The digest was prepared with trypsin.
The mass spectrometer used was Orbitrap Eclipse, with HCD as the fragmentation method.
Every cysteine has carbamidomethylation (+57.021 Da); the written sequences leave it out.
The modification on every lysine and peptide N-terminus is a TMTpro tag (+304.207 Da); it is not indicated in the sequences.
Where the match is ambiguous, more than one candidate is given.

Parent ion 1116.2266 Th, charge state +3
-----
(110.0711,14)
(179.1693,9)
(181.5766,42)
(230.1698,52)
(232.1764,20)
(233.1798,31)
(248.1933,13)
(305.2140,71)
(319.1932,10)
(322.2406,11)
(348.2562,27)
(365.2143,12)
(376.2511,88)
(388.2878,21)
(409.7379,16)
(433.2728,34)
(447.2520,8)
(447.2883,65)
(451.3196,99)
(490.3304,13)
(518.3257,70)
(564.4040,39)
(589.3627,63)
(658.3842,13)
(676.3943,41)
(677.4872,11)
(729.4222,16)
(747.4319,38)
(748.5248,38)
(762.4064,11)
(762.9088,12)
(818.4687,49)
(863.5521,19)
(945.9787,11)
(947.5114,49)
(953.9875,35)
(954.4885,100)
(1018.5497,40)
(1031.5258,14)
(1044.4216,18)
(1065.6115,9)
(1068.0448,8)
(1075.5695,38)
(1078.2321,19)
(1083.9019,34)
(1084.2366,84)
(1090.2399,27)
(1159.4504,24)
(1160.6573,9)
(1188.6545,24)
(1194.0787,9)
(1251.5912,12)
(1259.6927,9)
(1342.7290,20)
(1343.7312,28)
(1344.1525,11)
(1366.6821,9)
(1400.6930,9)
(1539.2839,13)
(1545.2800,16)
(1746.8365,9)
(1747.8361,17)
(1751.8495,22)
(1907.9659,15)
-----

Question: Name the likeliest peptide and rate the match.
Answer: AAAASAAEAGIAT[+79.9663]PGTEGERDSDDALLK [98%]

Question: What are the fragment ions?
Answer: 305.2140 -> cleaved tag; 348.2562 -> a1; 376.2511 -> b1; 447.2883 -> b2; 451.3196 -> y1; 490.3304 -> a3; 518.3257 -> b3; 564.4040 -> y2; 589.3627 -> b4; 658.3842 -> b5-H2O; 676.3943 -> b5; 677.4872 -> y3; 729.4222 -> b6-H2O; 747.4319 -> b6; 748.5248 -> y4; 818.4687 -> b7; 863.5521 -> y5; 947.5114 -> b8; 953.9875 -> y15++; 1018.5497 -> b9; 1065.6115 -> y7; 1075.5695 -> b10; 1160.6573 -> a11; 1188.6545 -> b11; 1259.6927 -> b12; 1342.7290 -> b13-H3PO4; 1343.7312 -> b13-H3PO4 M+1

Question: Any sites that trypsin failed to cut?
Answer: The enzyme failed to cut after R20, giving a count of 1.

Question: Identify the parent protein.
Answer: Isoform Rpn10B of 26S proteasome non-ATPase regulatory subunit 4 (Psmd4, O35226-2), residues 238 to 265; the same sequence is also encoded elsewhere (other genes: 2).